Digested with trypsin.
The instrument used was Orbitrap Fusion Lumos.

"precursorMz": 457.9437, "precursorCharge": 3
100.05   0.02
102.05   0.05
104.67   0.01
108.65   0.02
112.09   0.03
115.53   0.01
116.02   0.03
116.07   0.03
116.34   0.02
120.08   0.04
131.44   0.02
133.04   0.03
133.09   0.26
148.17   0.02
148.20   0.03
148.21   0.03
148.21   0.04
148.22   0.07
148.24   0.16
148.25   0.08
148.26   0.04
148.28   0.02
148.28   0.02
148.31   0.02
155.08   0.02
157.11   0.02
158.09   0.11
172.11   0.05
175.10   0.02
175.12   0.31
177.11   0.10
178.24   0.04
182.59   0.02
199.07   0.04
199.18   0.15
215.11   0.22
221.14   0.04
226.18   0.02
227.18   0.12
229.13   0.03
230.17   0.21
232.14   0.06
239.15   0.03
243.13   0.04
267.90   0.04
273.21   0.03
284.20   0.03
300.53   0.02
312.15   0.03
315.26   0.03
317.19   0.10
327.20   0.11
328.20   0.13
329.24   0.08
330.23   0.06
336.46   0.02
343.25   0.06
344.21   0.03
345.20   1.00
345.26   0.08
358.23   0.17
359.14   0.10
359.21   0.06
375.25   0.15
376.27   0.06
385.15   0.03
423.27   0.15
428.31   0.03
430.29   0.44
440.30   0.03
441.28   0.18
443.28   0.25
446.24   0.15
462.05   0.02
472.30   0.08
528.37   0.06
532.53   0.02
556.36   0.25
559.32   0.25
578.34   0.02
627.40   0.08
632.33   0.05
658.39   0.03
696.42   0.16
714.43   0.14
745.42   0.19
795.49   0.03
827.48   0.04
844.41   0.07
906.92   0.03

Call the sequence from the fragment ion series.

Precursor at m/z 457.9437 and 3+, hence neutral mass 1370.809 Da.

From the C-terminus, the y series, with water plus one proton (19.018) as its origin:
y1 175.12: +156.10 = R
y3 317.19: +142.07 = a gap consistent with A + A
y4 446.24: +129.05 = E
y5 559.32: +113.08 = L/I
y6 658.39: +99.07 = V
y7 745.42: +87.03 = S
Subtracting the last y ion from MH+: 626.40 = unidentified residues

b fragments, read from the N-terminus, starting with one proton (1.007):
b1 329.24: +328.23 = V with the terminal +229.16
b2 443.28: +114.04 = N
b3 556.36: +113.08 = L/I
b4 627.40: +71.04 = A
b5 714.43: +87.03 = S

Partial sequence: (tmt)-VNLASVLE{142.07}R. L is written for L/I.

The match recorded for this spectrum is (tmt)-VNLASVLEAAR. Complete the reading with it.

AA accounts for the 142.07 gap (calc. 142.074).
Peptide mass: 1370.808 Da (calculated).

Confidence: 99%
Fragment matches:
m/z 175.12: y1
m/z 317.19: y3
m/z 446.24: y4
m/z 559.32: y5
m/z 658.39: y6
m/z 745.42: y7
m/z 329.24: b1
m/z 443.28: b2
m/z 556.36: b3
m/z 627.40: b4
m/z 714.43: b5
m/z 157.11: y1-H2O
m/z 158.09: y1-NH3
m/z 229.13: y2-NH3
m/z 696.42: b5-H2O
m/z 795.49: b6-H2O
m/z 528.37: a3
m/z 102.05: imm. E
m/z 112.09: imm. R-NH3
m/z 230.17: whole tag